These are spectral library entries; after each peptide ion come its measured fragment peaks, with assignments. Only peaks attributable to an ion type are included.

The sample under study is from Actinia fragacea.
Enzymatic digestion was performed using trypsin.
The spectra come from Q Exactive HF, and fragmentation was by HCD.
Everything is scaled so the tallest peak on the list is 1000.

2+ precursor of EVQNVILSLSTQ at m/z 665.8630
101.071/253 "immonium Q"; 102.055/122 "a1"; 130.050/333 "y1-NH3"; 147.076/1000 "y1";
201.123/302 "a2"; 211.106/171 "b2-H2O"; 229.117/126 "b2"; 230.113/89 "y2-H2O";
248.123/511 "y2"; 314.205/88 "int. ILS"; 317.143/132 "y3-H2O"; 335.154/125 "y3";
339.164/105 "b3-H2O"; 342.176/117 "int. VQN"; 357.174/134 "b3"; 453.207/175 "b4-H2O";
471.216/130 "b4"; 552.274/259 "b5-H2O"; 570.284/227 "b5"; 683.368/76 "b6"
Match probability: 99%

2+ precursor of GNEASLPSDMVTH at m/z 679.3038
102.055/74 "immonium E"; 104.053/58 "immonium M"; 110.071/185 "immonium H"; 155.044/112 "b2-NH3";
156.076/198 "y1"; 172.071/423 "b2"; 239.112/84 "y2-H2O"; 257.123/395 "y2";
270.107/78 "int. EAS-H2O"; 284.086/215 "b3-NH3"; 288.118/64 "int. EAS"; 300.117/164 "int. PSD";
301.113/302 "b3"; 315.128/77 "int. NEA"; 355.123/161 "b4-NH3"; 356.191/115 "y3";
372.149/89 "b4"; 431.157/202 "int. PSDM"; 442.152/59 "b5-NH3"; 459.180/51 "b5";
487.230/87 "y4"; 530.224/184 "int. PSDMV"; 631.274/117 "int. PSDMVT"; 768.326/90 "y7-H2O";
786.340/1000 "y7"; 899.423/161 "y8"; 986.451/216 "y9"; 1057.495/144 "y10"
Match probability: 99%

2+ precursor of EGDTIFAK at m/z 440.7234
102.055/200 "a1"; 120.081/749 "immonium F"; 129.102/458 "y1-H2O"; 130.086/368 "y1-NH3";
147.112/737 "y1"; 159.076/61 "a2"; 169.060/297 "b2-H2O"; 187.071/53 "b2";
200.138/97 "y2-H2O"; 201.122/115 "y2-NH3"; 218.149/624 "y2"; 284.087/138 "b3-H2O";
330.165/59 "int. DTI"; 338.685/63 "y6-H2O 2+"; 362.204/52 "int. TIF"; 365.217/1000 "y3";
367.196/48 "y7-H2O 2+"; 385.133/551 "b4-H2O"; 478.301/393 "y4"; 579.347/214 "y5";
694.372/83 "y6"; 751.393/83 "y7"
Match probability: 99%